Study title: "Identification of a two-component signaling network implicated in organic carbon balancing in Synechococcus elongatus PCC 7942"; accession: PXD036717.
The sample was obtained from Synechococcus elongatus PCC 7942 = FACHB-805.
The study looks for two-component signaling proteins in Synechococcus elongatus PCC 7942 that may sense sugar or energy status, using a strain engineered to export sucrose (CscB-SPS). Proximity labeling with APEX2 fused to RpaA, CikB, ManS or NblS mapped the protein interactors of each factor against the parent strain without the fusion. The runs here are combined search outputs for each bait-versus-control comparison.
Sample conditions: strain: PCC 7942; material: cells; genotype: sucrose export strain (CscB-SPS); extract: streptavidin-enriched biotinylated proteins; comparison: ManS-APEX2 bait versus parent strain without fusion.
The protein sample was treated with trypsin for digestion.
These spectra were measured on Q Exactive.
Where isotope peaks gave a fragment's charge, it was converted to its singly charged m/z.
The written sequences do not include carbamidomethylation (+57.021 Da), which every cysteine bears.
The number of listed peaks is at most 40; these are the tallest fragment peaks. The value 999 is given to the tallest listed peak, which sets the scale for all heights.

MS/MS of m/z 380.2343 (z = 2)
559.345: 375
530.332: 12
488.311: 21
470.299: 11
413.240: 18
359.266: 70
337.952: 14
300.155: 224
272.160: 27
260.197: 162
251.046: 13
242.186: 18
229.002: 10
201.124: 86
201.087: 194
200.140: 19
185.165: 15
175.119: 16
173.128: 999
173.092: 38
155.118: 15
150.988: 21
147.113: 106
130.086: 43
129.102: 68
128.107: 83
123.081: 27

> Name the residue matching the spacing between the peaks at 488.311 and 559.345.
Spacing 71.034 -> alanine (A), residue mass 71.037.

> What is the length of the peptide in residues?
7 residues long.

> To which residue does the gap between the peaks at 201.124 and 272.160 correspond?
A residue mass of 71.037, that of alanine (A), matches the observed gap of 71.036.

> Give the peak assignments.
147.113 → y1 +K
260.197 → y2 +L
359.266 → y3 +V
488.311 → y4 +E
559.345 → y5 +A
201.124 → b2 +SI
272.160 → b3 +A
129.102 → y1-H2O
130.086 → y1-NH3
242.186 → y2-H2O
470.299 → y4-H2O
173.128 → a2
173.092 → AE-CO internal
201.087 → AE internal
300.155 → AEV internal
413.240 → IAEV internal

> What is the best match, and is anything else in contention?
SIAEVLK
Est. probability: 0.99